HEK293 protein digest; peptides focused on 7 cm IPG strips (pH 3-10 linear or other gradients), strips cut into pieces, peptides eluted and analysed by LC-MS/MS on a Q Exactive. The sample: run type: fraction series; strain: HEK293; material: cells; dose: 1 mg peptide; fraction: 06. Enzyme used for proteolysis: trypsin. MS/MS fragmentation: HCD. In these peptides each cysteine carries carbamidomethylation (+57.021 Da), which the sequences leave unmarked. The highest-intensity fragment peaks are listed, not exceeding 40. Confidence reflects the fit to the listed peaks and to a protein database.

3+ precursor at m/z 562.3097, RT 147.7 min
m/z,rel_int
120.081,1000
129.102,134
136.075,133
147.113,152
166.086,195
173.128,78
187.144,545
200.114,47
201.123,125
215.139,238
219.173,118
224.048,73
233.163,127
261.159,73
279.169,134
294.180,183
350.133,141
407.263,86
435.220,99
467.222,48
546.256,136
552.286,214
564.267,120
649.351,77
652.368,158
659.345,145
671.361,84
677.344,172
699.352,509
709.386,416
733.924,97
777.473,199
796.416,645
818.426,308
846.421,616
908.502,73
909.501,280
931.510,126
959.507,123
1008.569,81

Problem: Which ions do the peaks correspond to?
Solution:
y(1) +K	147.113
y(2) +F	294.180
y(3) +L	407.263
y(6) +GST	652.368
y(7) +G	709.386
y(8) +S	796.416
y(9) +L	909.501
y(10) +V	1008.569
b(2) +TL	215.139
b(5) +FSN(deam)	564.267
b(6) +I	677.344
y(1)-H2O	129.102
b(5)-H2O	546.256
b(9)-NH3	959.507
a(2)	187.144
a(6)	649.351
LS-CO internal	173.128
LS internal	201.123
LF-CO internal	233.163
LF internal	261.159
FSN(deam) internal	350.133
Imm-F	120.081

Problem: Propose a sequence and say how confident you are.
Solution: TLFSN(deam)IVLSGGSTLFK
Certainty: confident
Lower-ranked matches: nothing close

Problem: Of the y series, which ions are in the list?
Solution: y1, y2, y3, y6, y7, y8, y9 and y10.

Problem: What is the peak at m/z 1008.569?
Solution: m/z 1008.569 is y(10): the last 10 residues (VLSGGSTLFK), charge 1+.

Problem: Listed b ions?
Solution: b2, b5 and b6.

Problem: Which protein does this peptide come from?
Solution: Alpha-centractin (ACTR1A, P61163), residues 293 to 308.